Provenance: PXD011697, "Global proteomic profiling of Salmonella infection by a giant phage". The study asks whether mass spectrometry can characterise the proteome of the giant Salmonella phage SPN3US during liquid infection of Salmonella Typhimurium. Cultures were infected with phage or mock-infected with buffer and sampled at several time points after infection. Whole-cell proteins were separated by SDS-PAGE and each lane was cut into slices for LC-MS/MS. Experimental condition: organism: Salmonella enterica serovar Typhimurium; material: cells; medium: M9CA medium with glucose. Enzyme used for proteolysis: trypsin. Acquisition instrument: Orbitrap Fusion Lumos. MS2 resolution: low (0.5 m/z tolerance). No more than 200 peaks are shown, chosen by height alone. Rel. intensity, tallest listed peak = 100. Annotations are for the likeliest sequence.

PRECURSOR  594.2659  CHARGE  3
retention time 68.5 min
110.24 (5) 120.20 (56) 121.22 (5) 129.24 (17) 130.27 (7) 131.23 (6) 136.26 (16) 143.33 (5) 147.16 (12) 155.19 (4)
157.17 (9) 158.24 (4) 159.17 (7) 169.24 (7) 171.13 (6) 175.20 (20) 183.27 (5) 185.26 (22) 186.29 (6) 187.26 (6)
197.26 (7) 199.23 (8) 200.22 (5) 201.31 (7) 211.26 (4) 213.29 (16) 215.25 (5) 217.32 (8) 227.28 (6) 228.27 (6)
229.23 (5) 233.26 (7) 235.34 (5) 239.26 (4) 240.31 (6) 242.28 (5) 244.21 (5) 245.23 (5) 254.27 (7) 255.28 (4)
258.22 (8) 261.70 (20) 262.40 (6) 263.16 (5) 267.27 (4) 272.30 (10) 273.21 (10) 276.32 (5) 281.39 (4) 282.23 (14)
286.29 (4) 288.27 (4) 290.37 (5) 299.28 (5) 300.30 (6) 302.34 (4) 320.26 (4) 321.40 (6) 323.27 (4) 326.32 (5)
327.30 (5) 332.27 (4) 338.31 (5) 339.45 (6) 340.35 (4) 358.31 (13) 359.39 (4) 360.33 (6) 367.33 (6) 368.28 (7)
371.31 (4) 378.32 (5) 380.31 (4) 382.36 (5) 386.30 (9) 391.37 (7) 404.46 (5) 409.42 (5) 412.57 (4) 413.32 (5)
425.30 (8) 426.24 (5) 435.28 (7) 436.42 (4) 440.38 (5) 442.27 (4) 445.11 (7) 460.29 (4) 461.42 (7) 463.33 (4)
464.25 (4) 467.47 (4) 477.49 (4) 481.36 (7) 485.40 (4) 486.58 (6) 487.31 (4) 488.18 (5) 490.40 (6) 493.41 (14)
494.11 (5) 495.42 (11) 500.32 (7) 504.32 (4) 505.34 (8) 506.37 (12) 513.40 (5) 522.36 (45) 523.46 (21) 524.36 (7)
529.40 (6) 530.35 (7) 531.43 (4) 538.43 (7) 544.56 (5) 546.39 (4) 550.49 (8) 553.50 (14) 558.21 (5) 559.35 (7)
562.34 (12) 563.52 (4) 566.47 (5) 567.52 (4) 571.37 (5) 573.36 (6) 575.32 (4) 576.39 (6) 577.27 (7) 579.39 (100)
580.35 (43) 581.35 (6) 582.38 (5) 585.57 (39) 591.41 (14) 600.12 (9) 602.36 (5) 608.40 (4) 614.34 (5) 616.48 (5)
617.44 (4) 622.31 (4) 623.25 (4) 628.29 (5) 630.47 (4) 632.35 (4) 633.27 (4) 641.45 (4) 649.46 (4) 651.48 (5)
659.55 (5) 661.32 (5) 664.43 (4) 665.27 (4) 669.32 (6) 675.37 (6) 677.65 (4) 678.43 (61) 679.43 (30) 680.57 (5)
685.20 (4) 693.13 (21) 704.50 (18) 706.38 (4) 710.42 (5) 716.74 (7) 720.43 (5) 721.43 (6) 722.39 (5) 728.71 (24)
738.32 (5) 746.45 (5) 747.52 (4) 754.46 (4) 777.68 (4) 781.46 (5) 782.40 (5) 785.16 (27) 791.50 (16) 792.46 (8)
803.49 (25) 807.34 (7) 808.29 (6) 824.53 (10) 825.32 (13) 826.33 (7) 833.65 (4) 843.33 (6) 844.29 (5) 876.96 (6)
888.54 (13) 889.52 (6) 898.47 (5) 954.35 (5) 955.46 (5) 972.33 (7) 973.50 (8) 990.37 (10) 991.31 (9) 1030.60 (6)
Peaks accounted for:
175.20: y1
425.30: y3
213.29: y3(2+)
522.36: y4
261.70: y4(2+)
579.39: y5
678.43: y6
791.50: y7
129.24: b2
244.21: b3
506.37: b5
669.32: b6
843.33: b8
990.37: b9
157.17: y1-H2O
562.34: y5-NH3
825.32: b8-H2O
120.20: Imm-F
136.26: Imm-Y
523.46: y4 iso1
563.52: y5-NH3 iso1
580.35: y5 iso1
679.43: y6 iso1
792.46: y7 iso1
826.33: b8-H2O iso1
Rank 1: AGDM[+15.9949]DYSSFLVGPSYR
Estimated confidence: 0.99
Chemical formula: C78H113N19O27S
Precursor error: -0.9 ppm
Backbone bonds with an ion: 11 of 15
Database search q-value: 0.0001
Order not fixed by the main ion series: A1-G2, M4-D5, S14-Y15